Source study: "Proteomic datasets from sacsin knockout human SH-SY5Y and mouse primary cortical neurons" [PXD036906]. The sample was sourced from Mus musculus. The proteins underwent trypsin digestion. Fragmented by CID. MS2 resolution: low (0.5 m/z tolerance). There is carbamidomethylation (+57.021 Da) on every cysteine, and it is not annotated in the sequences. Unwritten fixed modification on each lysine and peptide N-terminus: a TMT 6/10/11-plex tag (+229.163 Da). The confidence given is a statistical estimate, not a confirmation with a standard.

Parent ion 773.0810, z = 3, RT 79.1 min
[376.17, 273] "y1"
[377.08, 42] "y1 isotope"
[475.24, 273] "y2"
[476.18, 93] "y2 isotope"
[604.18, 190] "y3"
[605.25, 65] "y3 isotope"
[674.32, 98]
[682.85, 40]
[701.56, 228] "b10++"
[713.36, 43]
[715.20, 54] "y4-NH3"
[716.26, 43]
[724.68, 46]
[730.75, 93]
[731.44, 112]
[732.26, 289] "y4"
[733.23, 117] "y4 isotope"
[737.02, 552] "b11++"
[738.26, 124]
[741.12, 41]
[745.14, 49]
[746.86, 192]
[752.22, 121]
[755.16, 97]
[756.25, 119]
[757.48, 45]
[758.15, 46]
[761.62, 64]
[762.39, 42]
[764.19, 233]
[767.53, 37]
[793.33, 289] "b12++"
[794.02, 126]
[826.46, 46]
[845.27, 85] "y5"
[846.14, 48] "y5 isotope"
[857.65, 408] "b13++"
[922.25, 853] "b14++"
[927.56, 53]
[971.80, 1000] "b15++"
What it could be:
#1 HTPESCFIEAAIQEVK | 90%
PTMs: only the fixed ones | Theoretical neutral mass: 2316.2190 Da | Precursor mass error: +1.0 ppm | Matched intensity: 72% | Bonds covered: 6 of 15 | Species: Mus musculus | Order not fixed by the main ion series: H1-A10